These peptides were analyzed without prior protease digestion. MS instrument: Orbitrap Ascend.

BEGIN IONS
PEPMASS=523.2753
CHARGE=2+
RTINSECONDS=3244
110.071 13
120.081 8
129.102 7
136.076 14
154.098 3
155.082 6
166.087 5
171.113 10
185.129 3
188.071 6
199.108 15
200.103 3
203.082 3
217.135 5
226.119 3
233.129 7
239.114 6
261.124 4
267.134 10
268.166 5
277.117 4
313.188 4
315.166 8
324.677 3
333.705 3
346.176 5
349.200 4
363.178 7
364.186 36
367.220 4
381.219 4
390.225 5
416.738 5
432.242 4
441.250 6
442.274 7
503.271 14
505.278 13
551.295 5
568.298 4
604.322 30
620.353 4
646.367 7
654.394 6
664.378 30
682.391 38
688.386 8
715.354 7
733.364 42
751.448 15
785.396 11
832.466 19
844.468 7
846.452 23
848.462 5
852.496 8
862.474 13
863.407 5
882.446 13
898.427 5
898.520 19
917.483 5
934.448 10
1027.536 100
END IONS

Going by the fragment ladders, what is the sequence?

The neutral mass calculated from the precursor m/z 523.2753 and charge 2+ is 1044.536 Da.

Here is the y series, read from the C-terminus and starting from water plus a proton (19.018):
y ion 432.242: +413.224 = an unread stretch
y ion 503.271: +71.029 = A
y ion 604.322: +101.051 = T
y ion 733.364: +129.042 = E
y ion 846.452: +113.088 = L/I
y ion 917.483: +71.031 = A
Delta (MH+ - last y): 128.06 = Q

The b-ion series, read from the N-terminus, with a start of 1.007 (one proton):
b2 200.103: +199.096 = a gap that could be A + Q
b3 313.188: +113.085 = L/I

What the steps support is QALETA[gap 413.224]; they leave the rest open. Each L may be isoleucine.

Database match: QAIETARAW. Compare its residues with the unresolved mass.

413.224 = RAW (calculated 413.218)
The peptide's calculated mass is 1044.535 Da.

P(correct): 0.99
Fragment assignments: 200.103 [b2], 313.188 [b3], 432.242 [y3], 503.271 [y4], 604.322 [y5], 715.354 [y6-18], 733.364 [y6], 846.452 [y7], 917.483 [y8]